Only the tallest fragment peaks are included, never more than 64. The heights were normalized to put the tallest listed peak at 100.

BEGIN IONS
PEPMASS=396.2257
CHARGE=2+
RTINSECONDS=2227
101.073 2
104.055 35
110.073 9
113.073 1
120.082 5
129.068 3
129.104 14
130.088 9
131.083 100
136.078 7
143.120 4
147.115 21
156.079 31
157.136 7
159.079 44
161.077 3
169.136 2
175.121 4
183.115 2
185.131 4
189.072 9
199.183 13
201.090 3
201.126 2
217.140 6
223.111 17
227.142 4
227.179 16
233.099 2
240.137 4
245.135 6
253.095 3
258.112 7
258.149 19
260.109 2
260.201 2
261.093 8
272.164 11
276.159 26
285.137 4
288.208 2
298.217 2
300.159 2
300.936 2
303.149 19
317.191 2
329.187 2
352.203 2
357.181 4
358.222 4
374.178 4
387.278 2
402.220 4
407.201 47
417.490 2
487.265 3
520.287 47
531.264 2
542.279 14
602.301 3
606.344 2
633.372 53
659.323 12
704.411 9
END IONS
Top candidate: SALLMEK
Conf.: 0.99
PTMs: none | Calculated mass: 790.4259 Da | Share of listed intensity explained: 72% | Bond coverage: 6 of 6 | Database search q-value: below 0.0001 | Residues whose order the peaks leave open: none
Peak identities:
104.06	imm(M)
129.10	y1-H2O
130.09	y1-NH3
131.08	a2
147.12	y1
157.14	AL-CO internal
159.08	b2
185.13	AL internal
199.18	LL-CO internal
217.14	LM-CO internal
227.18	LL internal
233.10	ME-CO internal
245.14	LM internal
258.15	y2-H2O
261.09	ME internal
272.16	b3
276.16	y2
298.22	ALL internal
317.19	y5(2+)
358.22	LLM internal
374.18	LME internal
407.20	y3
487.27	LLME internal
520.29	y4
633.37	y5
704.41	y6

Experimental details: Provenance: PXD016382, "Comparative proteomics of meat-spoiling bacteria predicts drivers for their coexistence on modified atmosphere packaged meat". The sample: material: bacterial cells; medium: meat simulation medium; time: exponential growth phase. Peptides were produced with trypsin as the protease. The instrument was Q Exactive HF-X, and the fragmentation method was HCD.